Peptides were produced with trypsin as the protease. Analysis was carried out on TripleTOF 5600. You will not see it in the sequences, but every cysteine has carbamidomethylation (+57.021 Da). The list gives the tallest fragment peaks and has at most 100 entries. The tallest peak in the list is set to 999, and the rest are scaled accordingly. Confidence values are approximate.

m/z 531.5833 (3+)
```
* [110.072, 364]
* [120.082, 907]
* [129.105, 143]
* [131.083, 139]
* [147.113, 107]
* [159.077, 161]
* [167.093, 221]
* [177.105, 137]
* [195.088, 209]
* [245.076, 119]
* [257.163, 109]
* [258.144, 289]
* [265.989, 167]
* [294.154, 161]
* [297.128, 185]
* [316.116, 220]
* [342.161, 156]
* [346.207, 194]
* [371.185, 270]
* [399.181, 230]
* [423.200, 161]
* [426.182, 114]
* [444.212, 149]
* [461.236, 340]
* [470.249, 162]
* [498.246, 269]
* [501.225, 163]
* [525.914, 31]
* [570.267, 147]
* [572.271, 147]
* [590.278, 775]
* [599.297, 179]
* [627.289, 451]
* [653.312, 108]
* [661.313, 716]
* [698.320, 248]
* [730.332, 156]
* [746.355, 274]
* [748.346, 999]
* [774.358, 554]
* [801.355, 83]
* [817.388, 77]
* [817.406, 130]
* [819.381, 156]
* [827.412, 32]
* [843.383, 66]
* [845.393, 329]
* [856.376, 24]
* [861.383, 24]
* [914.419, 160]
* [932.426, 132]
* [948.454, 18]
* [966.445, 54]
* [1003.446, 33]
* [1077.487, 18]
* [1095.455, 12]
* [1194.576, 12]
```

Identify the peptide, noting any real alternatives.
GFGHVEFASAEDAQK (99%)

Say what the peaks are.
110.072  imm H
120.082  imm F
131.083  int AS-28
147.113  y1
159.077  int AS
167.093  int GH-28
177.105  a2
195.088  int GH
245.076  int ED
258.144  y2-17
294.154  int GHV
316.116  int AED
346.207  y3
371.185  a4
399.181  b4
423.200  b8^2
444.212  y4-17
461.236  y4
470.249  a5
498.246  b5
525.914  precursor-17^3
572.271  y5-18
590.278  y5
599.297  a6
627.289  b6
661.313  y6
730.332  y7-18
748.346  y7
774.358  b7
819.381  y8
845.393  b8
914.419  b9-18
932.426  b9
966.445  y9
1077.487  y10-18
1194.576  y11

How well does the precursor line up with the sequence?
The error is +0.9 ppm relative to the theoretical m/z of 531.5828.

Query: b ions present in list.
b4, b5, b6, b7, b8 and b9.